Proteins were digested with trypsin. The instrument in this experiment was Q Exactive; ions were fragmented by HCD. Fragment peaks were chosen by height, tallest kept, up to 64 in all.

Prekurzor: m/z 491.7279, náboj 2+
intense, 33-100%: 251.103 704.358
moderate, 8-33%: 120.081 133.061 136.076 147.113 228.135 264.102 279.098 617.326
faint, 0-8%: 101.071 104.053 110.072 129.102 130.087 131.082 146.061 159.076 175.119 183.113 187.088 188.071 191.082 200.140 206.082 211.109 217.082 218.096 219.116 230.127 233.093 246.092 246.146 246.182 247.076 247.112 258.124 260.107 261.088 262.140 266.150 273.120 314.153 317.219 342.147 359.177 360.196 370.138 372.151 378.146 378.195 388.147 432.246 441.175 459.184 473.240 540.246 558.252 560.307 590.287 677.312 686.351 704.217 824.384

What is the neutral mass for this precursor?
M = (m/z − 1.00728) × 2 = 981.441 Da.

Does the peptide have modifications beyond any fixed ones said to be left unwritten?
None.

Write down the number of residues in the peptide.
Its length is 9 residues.

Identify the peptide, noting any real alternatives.
#1 DYSGQDAVK	high

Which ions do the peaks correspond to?
a2 251.10, y7 704.36, immonium Y 136.08, y6 617.33, y1 147.11, b2 279.10, y1-H2O 129.10, y4 432.25, y1-NH3 130.09, y3 317.22, y2 246.18, int SGQD 388.15, int GQDA 372.15, y5 560.31, b2-H2O 261.09, immonium Q 101.07, y7-H2O 686.35, int SGQ 273.12

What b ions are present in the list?
b2.

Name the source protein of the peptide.
WD repeat-containing protein 1 (WDR1, O93277, Gallus gallus), residues 399 to 407.